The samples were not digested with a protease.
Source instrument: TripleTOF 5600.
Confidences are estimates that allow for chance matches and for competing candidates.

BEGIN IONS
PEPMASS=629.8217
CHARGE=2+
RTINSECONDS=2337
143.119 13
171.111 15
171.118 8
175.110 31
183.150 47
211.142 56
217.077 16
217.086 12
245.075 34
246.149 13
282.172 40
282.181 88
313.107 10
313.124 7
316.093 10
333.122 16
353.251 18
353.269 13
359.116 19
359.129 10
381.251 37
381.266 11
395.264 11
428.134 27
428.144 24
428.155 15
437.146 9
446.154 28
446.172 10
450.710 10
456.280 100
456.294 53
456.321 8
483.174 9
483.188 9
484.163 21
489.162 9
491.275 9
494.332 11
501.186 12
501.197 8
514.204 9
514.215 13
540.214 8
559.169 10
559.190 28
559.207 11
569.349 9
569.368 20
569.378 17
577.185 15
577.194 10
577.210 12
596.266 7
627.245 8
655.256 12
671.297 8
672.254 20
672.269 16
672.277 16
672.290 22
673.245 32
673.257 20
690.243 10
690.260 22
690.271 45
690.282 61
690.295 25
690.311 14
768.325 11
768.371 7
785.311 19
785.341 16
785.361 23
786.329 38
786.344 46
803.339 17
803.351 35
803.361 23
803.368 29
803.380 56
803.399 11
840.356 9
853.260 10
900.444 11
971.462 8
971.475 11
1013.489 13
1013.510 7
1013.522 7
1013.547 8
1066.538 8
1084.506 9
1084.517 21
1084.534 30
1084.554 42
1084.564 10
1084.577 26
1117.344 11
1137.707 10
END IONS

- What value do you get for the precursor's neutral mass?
  It comes to 1257.629 Da, via (m/z − 1.00728) × 2.

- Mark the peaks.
  175.110: y2 +VG; 246.149: y3 +A; 456.280: y5 +PI; 569.368: y6 +I; 245.075: b2 +DE; 359.116: b3 +N; 446.154: b4 +S; 577.194: b5 +M; 690.271: b6 +L; 803.361: b7 +I; 900.444: b8 +P; 1013.489: b9 +I; 1084.534: b10 +A; 428.144: b4-H2O; 559.190: b5-H2O; 672.269: b6-H2O; 673.245: b6-NH3; 785.341: b7-H2O; 786.329: b7-NH3; 1066.538: b10-H2O; 217.086: a2; 282.181: int. PIA; 333.122: int. NSM; 381.251: int. PIAV; 395.264: int. IPIA

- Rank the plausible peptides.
  DENSMLIPIAVG
Reliability: confident

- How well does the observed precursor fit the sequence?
  We calculate m/z 629.8210, so the error is +1.1 ppm.

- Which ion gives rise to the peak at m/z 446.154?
  Ion: b4. m/z: 446.154. Corresponds to the first 4 residues (DENS), charge 1+.

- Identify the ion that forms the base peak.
  That's y5 at m/z 456.280, in other words the last 5 residues (PIAVG), charge 1+.

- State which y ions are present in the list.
  y2, y3, y5 and y6.